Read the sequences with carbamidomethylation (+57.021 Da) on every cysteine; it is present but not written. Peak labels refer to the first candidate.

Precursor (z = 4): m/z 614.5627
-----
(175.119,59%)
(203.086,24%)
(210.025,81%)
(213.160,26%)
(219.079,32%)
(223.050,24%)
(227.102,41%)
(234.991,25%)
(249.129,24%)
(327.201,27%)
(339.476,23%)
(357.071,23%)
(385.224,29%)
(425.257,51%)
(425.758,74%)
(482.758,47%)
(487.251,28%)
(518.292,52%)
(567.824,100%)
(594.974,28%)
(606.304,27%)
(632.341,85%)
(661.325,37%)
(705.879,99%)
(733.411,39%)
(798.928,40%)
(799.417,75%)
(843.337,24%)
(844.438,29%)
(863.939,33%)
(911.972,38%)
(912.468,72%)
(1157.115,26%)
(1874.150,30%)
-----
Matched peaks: y1 +R (175.12) | y5++ (327.20) | y7++ +VP (425.26) | y9++ +AD (518.29) | y10++ +V (567.82) | y11++ +E (632.34) | y12++ +F (705.88) | y13++ +W (798.93) | y15++ +PE (911.97) | b2 +MA (203.09) | y6-NH3 (733.41) | internal SM (219.08) | internal PE (227.10) | y15++ M+1 (912.47)
Candidates, best first:
#1 MALSMVPEWFEVADVPRPPQR | confident, 99%
Modified residues: none | Calculated mass: 2454.2188 Da | Bonds covered: 10 of 20 | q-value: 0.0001 | Measured neutral mass: 2454.222 Da

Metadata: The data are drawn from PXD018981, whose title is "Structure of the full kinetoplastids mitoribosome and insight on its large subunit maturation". The study's record names Leishmania tarentolae and Trypanosoma cruzi cruzi. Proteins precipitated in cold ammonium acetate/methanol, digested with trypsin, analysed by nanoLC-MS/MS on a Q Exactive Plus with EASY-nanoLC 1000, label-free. For digestion, trypsin was used.